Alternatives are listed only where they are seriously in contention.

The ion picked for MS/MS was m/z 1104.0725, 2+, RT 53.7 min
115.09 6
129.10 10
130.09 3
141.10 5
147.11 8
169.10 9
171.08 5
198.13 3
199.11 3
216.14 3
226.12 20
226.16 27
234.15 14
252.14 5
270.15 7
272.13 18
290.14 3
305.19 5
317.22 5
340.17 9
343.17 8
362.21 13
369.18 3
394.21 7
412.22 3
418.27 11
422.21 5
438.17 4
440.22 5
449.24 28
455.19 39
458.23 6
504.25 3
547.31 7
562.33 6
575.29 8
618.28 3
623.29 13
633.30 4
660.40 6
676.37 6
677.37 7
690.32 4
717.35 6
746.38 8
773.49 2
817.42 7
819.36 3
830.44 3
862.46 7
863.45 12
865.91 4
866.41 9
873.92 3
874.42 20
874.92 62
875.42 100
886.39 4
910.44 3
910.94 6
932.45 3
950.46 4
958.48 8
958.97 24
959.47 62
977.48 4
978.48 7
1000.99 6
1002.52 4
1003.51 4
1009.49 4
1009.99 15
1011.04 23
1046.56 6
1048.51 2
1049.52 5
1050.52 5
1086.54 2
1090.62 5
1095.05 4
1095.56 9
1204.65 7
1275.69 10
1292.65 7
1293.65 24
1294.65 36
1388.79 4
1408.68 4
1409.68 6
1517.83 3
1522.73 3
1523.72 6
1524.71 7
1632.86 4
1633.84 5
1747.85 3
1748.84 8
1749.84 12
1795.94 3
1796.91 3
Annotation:
ion	m/z
y1 +K	147.11
y3 +GI	317.22
y4 +T	418.27
y5 +E	547.31
y6 +L	660.40
y7 +I	773.49
y10 +STE	1090.62
y11 +N	1204.65
y12 +A	1275.69
y13 +L	1388.79
y14 +E	1517.83
y15 +D	1632.86
y16 +Y	1795.94
y18^2 +PK	1011.04
y19^2 +A	1046.56
b4	412.22
b5 +Y	575.29
b6 +D	690.32
b7 +E	819.36
b8 +L	932.45
y1-18	129.10
y1-17	130.09
y18-17^2	1002.52
b4-18	394.21
precursor-18^2	1095.05
precursor-17^2	1095.56
Peptide candidates: {"DAPKYDELANSTEILETGIK": "99%"}
Modified residues: none
Bond coverage: 15 of 19
Neutral mass: 2206.130 Da
Probably co-isolated: STTPAPQNDPFADWNISGASK, 2+, precursor 1102.53. Ions: y2 234.15, b3 290.14, y3 305.19, y4 362.21, y5 449.24, b5 458.23, y6 562.33, y7 676.37, y8 862.46, y9 977.48, y10 1048.51, y12 1292.65

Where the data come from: Conditions of this sample: material: bacterial cells; medium: meat simulation medium; time: exponential growth phase. Peptides were generated by digestion with trypsin. The spectra come from Q Exactive HF-X, and fragmentation was by HCD.